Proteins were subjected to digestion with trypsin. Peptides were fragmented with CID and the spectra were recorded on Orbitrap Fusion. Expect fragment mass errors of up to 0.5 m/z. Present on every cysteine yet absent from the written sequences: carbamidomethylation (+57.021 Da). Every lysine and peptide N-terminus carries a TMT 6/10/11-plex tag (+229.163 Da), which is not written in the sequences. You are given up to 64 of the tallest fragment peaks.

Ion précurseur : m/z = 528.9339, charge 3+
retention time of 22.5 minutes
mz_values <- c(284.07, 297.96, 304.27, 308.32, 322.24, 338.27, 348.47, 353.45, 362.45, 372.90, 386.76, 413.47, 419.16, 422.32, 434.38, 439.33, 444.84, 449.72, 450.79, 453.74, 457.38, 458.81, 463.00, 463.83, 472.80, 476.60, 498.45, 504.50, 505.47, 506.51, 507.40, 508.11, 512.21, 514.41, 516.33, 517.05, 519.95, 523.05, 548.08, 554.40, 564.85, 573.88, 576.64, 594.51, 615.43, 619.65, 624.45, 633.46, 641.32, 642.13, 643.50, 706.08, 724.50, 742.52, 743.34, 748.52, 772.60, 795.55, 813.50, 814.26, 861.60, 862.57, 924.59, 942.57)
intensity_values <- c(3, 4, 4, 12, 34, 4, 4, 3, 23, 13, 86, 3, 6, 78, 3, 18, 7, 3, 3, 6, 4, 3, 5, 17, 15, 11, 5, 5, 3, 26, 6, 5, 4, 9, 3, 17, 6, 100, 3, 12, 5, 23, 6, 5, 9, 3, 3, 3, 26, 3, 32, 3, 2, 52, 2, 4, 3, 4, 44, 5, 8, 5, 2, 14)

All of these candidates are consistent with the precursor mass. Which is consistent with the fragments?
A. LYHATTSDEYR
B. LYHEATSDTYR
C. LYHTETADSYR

Option B: LYHEATSDTYR. Matched b and y ions stand at 8 for A, 18 for B and 9 for C.

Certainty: 99%
Annotation: 322.24 b3^2, 338.27 y2, 386.76 b4^2, 422.32 b5^2, 439.33 y3, 472.80 b6^2, 506.51 b2, 523.05 parent-18^3, 554.40 y4, 573.88 b8^2, 615.43 b9-18^2 or a3, 641.32 y5, 642.13 y5 M+1, 643.50 b3, 706.08 b10^2, 742.52 y6, 743.34 y6 M+1, 772.60 b4, 813.50 y7, 942.57 y8